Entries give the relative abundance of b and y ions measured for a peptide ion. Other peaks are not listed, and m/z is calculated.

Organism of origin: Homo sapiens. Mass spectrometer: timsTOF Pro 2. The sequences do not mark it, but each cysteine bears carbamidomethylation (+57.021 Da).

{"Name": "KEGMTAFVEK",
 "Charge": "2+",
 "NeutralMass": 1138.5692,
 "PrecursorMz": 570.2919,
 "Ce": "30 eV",
 "mzs": [375.224, 446.207, 522.292, 547.254, 593.329, 618.292, 694.377, 765.360, 864.428, 882.439, 993.471, 1011.482],
 "intensities": [56, 64, 100, 53, 67, 36, 80, 79, 73, 38, 54, 85],
 "assignment": ["y3", "b4", "y4", "b5", "y5", "b6", "y6", "b7", "b8", "y8", "b9", "y9"]}

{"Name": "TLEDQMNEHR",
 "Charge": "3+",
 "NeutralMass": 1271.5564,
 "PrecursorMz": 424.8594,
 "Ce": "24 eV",
 "mzs": [441.220, 465.198, 529.720, 555.263, 586.262, 686.304, 814.362, 929.389, 1058.432],
 "intensities": [44, 100, 52, 34, 86, 51, 30, 35, 9],
 "assignment": ["y3", "y7 2+", "y8 2+", "y4", "y9 2+", "y5", "y6", "y7", "y8"]}

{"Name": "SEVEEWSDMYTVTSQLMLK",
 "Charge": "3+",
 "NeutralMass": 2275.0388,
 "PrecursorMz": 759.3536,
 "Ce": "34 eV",
 "mzs": [260.197, 316.150, 391.237, 410.733, 445.193, 460.268, 574.235, 632.380, 719.412, 758.873, 760.315, 820.460, 851.913, 919.528, 962.374, 1020.576, 1093.414, 1183.639, 1357.525],
 "intensities": [62, 9, 36, 32, 68, 84, 51, 22, 34, 45, 20, 100, 67, 51, 47, 77, 32, 48, 30],
 "assignment": ["y2", "b3", "y3", "y7 2+", "b4", "y8 2+", "b5", "y5", "y6", "y13 2+", "b6", "y7", "y14 2+", "y8", "b8", "y9", "b9", "y10", "b11"]}

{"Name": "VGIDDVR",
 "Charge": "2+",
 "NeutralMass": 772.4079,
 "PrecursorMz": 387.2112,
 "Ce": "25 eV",
 "mzs": [274.187, 389.214, 500.235, 504.241, 617.325, 674.347],
 "intensities": [18, 17, 14, 23, 28, 100],
 "assignment": ["y2", "y3", "b5", "y4", "y5", "y6"]}

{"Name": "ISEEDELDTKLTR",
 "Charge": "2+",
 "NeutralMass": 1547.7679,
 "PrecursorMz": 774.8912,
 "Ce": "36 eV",
 "mzs": [201.123, 276.167, 330.166, 389.251, 459.209, 517.346, 574.235, 618.393, 703.278, 733.420, 816.362, 846.504, 931.389, 975.547, 1032.437, 1090.574, 1160.532, 1219.616, 1273.616, 1348.659, 1374.663, 1435.691],
 "intensities": [14, 24, 21, 22, 29, 37, 37, 70, 58, 100, 20, 76, 32, 35, 33, 43, 22, 33, 12, 12, 18, 15],
 "assignment": ["b2", "y2", "b3", "y3", "b4", "y4", "b5", "y5", "b6", "y6", "b7", "y7", "b8", "y8", "b9", "y9", "b10", "y10", "b11", "y11", "b12", "y12"]}

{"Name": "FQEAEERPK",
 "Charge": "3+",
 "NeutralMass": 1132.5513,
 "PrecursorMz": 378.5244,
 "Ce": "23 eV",
 "mzs": [276.134, 365.198, 400.267, 405.177, 429.719, 476.214, 493.749, 529.309, 658.352, 729.389, 858.432],
 "intensities": [39, 44, 45, 20, 25, 19, 63, 100, 86, 81, 7],
 "assignment": ["b2", "y6 2+", "y3", "b3", "y7 2+", "b4", "y8 2+", "y4", "y5", "y6", "y7"]}